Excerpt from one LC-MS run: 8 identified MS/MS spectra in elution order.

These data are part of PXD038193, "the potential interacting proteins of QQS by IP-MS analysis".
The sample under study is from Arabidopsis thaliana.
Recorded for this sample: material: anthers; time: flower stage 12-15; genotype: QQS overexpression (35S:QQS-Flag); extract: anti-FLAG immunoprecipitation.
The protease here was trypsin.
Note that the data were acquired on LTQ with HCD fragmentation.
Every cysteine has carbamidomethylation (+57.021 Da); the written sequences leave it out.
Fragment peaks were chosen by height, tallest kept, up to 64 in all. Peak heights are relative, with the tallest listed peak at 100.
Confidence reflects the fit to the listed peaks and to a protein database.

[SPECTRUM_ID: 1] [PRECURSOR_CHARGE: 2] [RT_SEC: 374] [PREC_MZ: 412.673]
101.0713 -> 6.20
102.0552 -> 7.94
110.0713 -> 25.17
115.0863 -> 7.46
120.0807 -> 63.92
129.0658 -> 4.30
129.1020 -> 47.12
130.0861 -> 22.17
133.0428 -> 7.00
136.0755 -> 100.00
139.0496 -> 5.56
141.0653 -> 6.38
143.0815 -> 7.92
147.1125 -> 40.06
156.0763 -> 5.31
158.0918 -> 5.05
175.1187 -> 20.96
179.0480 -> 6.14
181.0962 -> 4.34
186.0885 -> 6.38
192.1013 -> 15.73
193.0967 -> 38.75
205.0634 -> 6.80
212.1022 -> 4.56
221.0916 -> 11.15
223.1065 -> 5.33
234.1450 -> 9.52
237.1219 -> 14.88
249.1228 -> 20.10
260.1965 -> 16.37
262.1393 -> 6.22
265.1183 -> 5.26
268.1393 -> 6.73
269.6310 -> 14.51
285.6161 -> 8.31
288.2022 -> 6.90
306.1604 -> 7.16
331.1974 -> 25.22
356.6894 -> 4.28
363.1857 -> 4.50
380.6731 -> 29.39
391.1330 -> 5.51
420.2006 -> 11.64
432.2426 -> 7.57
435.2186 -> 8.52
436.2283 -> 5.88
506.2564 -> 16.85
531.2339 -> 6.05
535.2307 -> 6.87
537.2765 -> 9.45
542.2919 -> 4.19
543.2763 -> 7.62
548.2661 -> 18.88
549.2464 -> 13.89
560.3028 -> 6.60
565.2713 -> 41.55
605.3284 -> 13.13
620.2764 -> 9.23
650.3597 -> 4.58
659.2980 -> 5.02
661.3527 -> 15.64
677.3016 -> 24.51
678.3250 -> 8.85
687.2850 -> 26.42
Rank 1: M[+15.9949]GAENMR 90%
Matched intensity: 17%
Fragment matches:
precursor-CH4SO++ 380.67
y6 677.30
y1 175.12
y4 549.25
y3 420.20
y5 620.28
immonium E 102.06
y2 306.16
b2 205.06
b2-CH4SO 141.07
y4-H2O 531.23
y1-NH3 158.09
y6-H2O 659.30
b3-CH4SO 212.10

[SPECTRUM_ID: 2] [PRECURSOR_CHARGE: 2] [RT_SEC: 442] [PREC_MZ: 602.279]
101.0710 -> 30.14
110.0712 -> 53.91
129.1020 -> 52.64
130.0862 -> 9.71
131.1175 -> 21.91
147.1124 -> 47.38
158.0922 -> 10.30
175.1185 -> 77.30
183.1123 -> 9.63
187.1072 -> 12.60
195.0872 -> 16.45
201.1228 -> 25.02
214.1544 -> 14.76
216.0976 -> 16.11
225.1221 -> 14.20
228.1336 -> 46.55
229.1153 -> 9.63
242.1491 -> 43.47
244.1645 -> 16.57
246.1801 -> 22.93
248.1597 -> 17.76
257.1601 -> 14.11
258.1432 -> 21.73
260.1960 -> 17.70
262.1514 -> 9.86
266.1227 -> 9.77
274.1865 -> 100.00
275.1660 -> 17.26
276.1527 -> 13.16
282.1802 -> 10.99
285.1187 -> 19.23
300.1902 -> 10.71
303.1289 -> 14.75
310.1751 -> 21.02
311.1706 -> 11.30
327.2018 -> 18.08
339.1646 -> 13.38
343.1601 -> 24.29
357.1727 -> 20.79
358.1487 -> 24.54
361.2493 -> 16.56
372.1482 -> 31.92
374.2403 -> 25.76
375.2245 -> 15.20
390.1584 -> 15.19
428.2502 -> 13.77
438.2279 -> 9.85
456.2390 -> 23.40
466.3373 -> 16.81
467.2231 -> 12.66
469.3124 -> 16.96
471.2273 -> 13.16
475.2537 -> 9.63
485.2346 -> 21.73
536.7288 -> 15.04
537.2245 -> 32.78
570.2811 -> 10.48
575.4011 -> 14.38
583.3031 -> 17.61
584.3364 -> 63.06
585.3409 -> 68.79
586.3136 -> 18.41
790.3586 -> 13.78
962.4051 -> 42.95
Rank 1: IQGDSYNHNR 90%
Matched intensity: 23%
Fragment matches:
y1 175.12
immonium H 110.07
b2 242.15
y8 962.41
y9-NH3++ 537.22
immonium Q 101.07
y9-H2O++ 536.73
a2 214.15
b2-NH3 225.12
y6 790.36
y1-NH3 158.09

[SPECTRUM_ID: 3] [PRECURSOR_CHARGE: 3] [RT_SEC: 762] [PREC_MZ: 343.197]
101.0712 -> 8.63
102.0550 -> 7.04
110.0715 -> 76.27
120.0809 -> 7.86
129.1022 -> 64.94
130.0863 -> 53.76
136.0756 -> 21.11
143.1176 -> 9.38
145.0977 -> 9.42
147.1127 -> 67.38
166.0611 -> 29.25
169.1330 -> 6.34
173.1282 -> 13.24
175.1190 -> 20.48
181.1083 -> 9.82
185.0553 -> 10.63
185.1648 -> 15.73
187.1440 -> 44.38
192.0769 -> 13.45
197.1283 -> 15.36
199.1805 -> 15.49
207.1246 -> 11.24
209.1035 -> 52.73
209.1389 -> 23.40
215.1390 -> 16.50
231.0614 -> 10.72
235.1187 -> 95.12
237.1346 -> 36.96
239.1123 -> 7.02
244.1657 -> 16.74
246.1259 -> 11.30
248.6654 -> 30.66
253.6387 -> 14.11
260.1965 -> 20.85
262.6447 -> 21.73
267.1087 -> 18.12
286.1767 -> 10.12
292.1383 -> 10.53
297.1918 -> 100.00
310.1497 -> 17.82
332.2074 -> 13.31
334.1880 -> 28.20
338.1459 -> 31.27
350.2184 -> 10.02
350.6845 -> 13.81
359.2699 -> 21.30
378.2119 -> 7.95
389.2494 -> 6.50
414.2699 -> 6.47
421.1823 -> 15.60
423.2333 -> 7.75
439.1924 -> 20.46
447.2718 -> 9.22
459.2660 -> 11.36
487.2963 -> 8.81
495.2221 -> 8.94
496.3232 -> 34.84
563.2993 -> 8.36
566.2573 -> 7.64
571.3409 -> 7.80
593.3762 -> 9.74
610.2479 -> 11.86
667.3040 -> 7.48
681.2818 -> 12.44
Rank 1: TLIHTDVTK 98%
Matched intensity: 27%
Fragment matches:
immonium H 110.07
y1 147.11
y1-H2O 129.10
y1-NH3 130.09
a2 187.14
b2 215.14
b2-H2O 197.13
y6++ 350.68
b4-H2O 447.27
y5 563.30

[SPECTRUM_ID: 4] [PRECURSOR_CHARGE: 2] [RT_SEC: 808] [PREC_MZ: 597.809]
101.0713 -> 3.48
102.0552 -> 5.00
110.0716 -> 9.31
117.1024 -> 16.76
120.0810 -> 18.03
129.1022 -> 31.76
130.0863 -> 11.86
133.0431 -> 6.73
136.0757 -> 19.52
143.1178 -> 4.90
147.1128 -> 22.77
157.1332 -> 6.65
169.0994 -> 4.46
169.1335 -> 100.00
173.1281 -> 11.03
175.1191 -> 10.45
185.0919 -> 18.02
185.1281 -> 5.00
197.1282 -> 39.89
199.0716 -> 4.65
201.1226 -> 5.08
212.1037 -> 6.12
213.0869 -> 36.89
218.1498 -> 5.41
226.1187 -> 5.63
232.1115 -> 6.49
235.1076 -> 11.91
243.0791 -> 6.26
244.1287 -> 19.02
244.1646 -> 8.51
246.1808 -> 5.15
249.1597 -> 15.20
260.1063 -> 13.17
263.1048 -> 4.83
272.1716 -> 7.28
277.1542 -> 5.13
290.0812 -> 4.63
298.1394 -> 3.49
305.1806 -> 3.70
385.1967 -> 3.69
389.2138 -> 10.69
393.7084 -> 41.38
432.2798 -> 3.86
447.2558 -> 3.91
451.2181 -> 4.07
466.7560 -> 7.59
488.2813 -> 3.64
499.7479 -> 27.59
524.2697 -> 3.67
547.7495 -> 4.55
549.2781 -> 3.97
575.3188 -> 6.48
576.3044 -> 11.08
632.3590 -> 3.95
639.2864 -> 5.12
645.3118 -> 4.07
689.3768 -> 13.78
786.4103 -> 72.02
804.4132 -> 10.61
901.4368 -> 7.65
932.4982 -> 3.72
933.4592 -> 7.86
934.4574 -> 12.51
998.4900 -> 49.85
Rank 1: FDDKIEAASAK 90%
Matched intensity: 19%
Fragment matches:
y1-H2O 129.10
y1 147.11
immonium F 120.08
y7 689.38
a2 235.11
y1-NH3 130.09
y6 576.30
y9++ 466.76
y2 218.15
y2-NH3 201.12
immonium E 102.06
b2 263.10
y5 447.26
y9 932.50
y3 305.18
y10++ 524.27

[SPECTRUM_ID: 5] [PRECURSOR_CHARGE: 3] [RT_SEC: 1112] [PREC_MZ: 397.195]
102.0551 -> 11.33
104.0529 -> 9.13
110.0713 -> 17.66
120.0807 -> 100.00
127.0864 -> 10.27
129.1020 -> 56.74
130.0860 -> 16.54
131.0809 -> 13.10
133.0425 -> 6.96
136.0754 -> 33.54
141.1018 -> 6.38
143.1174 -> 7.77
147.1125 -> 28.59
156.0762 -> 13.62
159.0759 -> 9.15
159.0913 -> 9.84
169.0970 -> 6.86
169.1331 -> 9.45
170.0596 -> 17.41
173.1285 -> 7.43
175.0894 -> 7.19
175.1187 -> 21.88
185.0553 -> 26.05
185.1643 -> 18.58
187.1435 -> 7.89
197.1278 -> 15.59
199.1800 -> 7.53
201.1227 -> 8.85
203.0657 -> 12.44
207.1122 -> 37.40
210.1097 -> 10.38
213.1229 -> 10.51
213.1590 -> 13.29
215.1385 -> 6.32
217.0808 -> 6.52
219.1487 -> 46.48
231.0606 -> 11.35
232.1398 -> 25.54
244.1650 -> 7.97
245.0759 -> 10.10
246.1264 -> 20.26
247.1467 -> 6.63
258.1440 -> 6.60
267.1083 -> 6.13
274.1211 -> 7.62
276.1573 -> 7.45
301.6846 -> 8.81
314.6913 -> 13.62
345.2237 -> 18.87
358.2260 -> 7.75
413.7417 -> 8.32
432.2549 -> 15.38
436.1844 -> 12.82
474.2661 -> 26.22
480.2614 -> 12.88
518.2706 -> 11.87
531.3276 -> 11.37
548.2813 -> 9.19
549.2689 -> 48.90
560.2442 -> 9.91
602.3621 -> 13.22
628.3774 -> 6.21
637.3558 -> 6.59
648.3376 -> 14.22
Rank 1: DDDELKEIGR 99%
Matched intensity: 18%
Fragment matches:
y4 474.27
y2 232.14
y1 175.12
y3 345.22
y5 602.36
y8++ 480.26
a2 203.07
b2 231.06
immonium E 102.06
y5++ 301.68
y7-H2O++ 413.74
y6++ 358.23

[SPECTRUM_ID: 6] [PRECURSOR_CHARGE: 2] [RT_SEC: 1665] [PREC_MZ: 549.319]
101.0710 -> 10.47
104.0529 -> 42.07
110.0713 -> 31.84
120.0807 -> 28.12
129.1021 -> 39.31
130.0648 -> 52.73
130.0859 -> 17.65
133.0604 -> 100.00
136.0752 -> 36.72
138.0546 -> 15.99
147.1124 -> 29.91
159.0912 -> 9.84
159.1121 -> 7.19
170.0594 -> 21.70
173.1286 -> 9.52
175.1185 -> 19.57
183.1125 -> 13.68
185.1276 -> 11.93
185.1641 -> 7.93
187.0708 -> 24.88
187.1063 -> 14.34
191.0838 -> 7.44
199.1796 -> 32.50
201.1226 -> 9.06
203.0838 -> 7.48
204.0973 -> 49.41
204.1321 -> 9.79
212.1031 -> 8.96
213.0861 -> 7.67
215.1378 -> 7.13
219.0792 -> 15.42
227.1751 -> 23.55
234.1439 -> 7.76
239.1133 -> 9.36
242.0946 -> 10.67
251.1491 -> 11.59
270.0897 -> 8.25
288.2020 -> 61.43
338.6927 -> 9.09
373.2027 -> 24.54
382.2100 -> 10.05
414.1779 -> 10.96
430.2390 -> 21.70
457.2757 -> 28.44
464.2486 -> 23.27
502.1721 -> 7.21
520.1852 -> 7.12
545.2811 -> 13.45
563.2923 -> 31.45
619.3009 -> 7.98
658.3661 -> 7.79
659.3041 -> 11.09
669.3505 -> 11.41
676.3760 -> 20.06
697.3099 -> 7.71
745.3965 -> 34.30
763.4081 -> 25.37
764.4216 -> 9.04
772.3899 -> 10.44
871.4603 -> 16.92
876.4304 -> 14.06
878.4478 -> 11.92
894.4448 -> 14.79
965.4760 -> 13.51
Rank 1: LIVLNDPTGR 90%
Matched intensity: 11%
Fragment matches:
a2 199.18
b2 227.18
y4 430.24
y1 175.12
y8 871.46
y6 659.30
y7 772.39

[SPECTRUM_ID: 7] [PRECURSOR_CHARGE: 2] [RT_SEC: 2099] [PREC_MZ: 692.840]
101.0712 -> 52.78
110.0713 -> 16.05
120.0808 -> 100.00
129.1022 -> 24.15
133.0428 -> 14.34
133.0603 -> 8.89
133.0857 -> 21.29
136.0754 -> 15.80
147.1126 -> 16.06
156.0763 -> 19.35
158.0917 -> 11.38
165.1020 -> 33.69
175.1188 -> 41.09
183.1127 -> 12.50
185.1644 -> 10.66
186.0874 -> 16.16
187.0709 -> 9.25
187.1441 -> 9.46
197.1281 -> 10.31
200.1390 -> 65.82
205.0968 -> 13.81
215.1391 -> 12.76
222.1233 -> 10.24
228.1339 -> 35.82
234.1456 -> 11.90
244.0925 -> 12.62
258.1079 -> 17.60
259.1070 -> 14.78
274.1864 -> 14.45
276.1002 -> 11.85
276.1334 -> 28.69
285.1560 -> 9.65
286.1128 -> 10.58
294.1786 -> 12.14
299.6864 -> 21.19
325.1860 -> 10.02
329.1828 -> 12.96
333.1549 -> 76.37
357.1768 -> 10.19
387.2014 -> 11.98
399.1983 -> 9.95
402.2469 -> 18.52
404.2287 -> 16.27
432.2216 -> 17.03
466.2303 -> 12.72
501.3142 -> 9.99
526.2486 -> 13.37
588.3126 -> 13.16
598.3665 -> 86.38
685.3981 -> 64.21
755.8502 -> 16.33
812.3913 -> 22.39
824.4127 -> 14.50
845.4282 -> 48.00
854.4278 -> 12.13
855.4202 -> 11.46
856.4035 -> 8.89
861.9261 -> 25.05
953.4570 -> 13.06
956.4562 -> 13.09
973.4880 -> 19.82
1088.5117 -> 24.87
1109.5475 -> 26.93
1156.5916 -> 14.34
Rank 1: FQGVETGSLGDFK 99%
Matched intensity: 31%
Fragment matches:
immonium F 120.08
b3 333.15
immonium Q 101.07
b2 276.13
y11 1109.55
y1-H2O 129.10
b4 432.22
a4 404.23
y1 147.11
b2-NH3 259.11
y8 824.41
y9 953.46
y4 466.23
y2 294.18
int(QGV) 285.16
Probable second peptide in the scan: FGQVGVGNNLDQCSPVQVR, 3+, precursor 692.01. Ions: y1 175.12, b2 205.10, y2 274.19, y3 402.25, y4 501.31, b6 588.31, y5 598.37, y6 685.40, y7 845.43, y8 973.49, y9 1088.51

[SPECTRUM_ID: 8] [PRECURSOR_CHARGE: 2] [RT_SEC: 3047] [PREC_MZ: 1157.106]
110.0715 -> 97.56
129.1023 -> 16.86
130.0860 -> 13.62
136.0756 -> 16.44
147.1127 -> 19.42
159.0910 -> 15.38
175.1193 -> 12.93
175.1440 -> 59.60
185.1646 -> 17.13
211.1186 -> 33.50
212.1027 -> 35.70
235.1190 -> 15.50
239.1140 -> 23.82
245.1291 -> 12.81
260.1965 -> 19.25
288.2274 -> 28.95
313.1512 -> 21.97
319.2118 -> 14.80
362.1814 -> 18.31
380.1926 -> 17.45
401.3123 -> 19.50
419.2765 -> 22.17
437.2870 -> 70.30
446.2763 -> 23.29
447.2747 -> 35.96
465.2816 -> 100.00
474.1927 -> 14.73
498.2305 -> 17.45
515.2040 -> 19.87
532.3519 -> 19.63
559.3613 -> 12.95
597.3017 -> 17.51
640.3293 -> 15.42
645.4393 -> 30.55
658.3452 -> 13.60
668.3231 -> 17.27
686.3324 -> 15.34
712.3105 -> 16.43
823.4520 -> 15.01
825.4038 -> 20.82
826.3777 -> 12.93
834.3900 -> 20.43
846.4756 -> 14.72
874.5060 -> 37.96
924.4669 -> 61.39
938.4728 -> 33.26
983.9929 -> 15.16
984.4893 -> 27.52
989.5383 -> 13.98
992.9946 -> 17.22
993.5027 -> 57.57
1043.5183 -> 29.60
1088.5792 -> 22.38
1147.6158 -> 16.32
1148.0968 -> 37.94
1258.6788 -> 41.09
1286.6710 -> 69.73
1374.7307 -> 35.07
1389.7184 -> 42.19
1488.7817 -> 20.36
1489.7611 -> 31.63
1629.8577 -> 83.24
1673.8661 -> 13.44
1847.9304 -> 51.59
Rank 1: IVDPNTGQVMGLNQTGELWLK 99%
Matched intensity: 31%
Fragment matches:
b9 924.47
y18++ 993.50
y12 1389.72
y11 1258.68
precursor-H2O++ 1148.10
y18-H2O++ 984.49
y3 446.28
y9 1088.58
int(PNT) 313.15
b8 825.40
y13 1488.78
y1 147.11
y2 260.20
int(PNTGQV) 597.30
int(PNTGQ) 498.23
a2 185.16
y1-H2O 129.10
b6 640.33
immonium W 159.09
y7 846.48
y1-NH3 130.09
y15 1673.87
y4 559.36